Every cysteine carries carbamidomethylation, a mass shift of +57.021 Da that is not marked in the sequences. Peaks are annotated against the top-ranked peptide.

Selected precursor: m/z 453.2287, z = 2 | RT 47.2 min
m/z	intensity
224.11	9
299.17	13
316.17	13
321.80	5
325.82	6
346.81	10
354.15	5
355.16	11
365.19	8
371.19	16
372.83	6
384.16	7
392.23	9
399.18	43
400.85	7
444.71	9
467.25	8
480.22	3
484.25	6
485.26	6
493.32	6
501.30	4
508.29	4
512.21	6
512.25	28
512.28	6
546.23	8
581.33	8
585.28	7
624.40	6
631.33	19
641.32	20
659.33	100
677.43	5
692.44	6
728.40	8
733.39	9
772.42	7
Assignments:
| m/z | ion |
|---|---|
| 399.18 | b4 |
| 512.25 | b5 +L |
| 659.33 | b6 +F |
| 772.42 | b7 +L |
| 641.32 | b6-H2O |
| 224.11 | a3 |
| 631.33 | a6 |
| 444.71 | p-NH3++ |
Best hit: GGHFLFLD [90%]
Mods: none | Monoisotopic mass: 904.4443 Da | Bond coverage: 4 of 7 | Protein: Glycosyltransferase hfsG (hfsG, A0A0H3C998) | Organism: Caulobacter vibrioides | Measured neutral mass: 904.443 Da | Residues whose order the peaks leave open: G1-F4

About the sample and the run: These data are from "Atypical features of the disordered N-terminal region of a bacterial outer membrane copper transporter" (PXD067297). The biological source of the sample is Caulobacter vibrioides NA1000. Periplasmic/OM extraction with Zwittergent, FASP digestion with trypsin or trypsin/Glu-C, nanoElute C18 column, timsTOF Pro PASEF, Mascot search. Experimental condition: strain: NA1000; medium: PYE. Proteolysis was carried out with trypsin. Mass spectrometer: timsTOF Pro.